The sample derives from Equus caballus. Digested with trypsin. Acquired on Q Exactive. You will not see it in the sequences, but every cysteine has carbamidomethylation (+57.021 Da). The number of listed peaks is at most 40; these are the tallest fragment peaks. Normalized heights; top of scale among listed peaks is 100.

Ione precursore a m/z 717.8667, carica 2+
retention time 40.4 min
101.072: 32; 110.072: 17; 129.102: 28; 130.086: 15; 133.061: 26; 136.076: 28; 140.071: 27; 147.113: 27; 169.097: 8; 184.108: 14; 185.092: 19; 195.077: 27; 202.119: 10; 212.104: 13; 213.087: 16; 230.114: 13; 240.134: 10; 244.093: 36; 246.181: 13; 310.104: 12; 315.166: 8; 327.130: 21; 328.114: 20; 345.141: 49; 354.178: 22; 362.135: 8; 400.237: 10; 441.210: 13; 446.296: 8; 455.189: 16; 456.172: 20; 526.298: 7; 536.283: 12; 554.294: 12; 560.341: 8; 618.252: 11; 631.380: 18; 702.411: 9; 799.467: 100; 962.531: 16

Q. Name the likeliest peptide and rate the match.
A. QTDQYPAANSLVK - 99%

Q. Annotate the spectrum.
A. 799.467 (y8); 345.141 (b3); 244.093 (internal DQ); 101.072 (a1); 136.076 (Imm-Y); 129.102 (y1-H2O); 147.113 (y1); 354.178 (internal PAAN); 327.130 (b3-H2O); 328.114 (b3-NH3); 456.172 (b4-NH3); 631.380 (y6); 455.189 (b4-H2O); 962.531 (y9); 213.087 (b2-NH3); 130.086 (y1-NH3); 212.104 (b2-H2O); 441.210 (internal PAANS); 246.181 (y2); 230.114 (b2); 554.294 (internal PAANSL); 618.252 (b5-H2O); 202.119 (a2); 240.134 (internal PAA); 400.237 (y8^2+); 702.411 (y7); 560.341 (y5); 315.166 (internal NSL); 446.296 (y4); 169.097 (internal PA)